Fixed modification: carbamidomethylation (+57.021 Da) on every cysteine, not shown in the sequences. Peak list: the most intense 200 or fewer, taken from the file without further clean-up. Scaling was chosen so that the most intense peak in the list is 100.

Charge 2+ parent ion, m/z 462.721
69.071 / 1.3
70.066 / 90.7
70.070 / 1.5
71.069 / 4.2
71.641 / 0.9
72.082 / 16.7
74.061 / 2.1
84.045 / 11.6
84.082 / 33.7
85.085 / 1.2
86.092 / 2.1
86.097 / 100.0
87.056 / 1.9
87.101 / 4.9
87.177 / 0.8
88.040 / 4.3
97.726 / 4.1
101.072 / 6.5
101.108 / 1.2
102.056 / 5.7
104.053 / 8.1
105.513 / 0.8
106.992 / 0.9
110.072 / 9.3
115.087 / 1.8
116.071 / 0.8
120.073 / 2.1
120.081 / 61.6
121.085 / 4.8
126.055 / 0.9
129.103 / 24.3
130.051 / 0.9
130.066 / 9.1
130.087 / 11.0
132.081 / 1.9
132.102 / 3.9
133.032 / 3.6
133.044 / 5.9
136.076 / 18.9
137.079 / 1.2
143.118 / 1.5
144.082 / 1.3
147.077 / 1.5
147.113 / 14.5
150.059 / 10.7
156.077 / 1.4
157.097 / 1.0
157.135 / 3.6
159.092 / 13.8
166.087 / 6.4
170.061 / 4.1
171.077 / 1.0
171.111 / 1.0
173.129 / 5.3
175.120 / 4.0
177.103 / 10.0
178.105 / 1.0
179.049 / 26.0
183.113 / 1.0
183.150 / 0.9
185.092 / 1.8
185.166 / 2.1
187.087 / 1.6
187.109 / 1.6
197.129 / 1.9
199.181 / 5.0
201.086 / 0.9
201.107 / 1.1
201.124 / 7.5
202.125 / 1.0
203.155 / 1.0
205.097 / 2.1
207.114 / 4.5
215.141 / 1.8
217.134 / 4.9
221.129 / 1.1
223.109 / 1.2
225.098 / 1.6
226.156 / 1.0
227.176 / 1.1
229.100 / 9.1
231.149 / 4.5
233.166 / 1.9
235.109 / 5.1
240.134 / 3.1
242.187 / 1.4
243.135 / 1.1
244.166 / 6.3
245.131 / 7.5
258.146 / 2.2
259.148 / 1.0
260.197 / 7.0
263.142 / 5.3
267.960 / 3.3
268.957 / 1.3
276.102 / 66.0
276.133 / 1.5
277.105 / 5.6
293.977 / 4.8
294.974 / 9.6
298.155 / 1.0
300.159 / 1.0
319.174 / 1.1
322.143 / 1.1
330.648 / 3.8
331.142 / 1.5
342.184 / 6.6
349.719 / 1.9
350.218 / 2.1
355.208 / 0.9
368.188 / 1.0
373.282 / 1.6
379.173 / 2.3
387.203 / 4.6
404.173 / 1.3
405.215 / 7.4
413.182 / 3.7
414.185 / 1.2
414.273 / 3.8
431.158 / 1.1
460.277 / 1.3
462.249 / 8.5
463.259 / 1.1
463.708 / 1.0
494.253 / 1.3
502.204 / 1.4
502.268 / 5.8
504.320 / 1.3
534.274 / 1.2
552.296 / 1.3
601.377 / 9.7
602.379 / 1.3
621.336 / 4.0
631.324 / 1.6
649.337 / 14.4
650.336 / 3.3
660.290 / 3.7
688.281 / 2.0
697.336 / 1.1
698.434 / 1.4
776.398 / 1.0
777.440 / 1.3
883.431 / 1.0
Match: KEFPFPC (confidence 90%)
Modifications: only the fixed ones; Chemical formula: C44H61N9O11S; Theoretical neutral mass: 923.4211 Da; Bond coverage: 5 of 6; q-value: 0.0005
Ions assigned: 70.066 immonium P; 71.069 immonium P iso1; 84.045 immonium E-H2O; 84.082 immonium K-NH3; 85.085 immonium K-NH3 iso1; 101.108 a1; 102.056 immonium E; 120.081 immonium F; 121.085 immonium F iso1; 133.044 immonium C(cam); 179.049 y1; 240.134 b2-H2O; 258.146 b2; 276.102 y2; 277.105 y2 iso1; 342.184 internal-PFP; 387.203 b3-H2O; 405.215 b3; 502.268 b4; 631.324 b5-H2O; 649.337 b5; 650.336 b5 iso1

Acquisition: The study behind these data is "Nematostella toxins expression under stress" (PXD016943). Organism of origin: Nematostella vectensis. The sample: material: whole polyps (3 females pooled); strain: North Carolina population; treatment: control (20 °C, normal conditions). The peptides come from proteins digested with trypsin. Acquired on Q Exactive with HCD.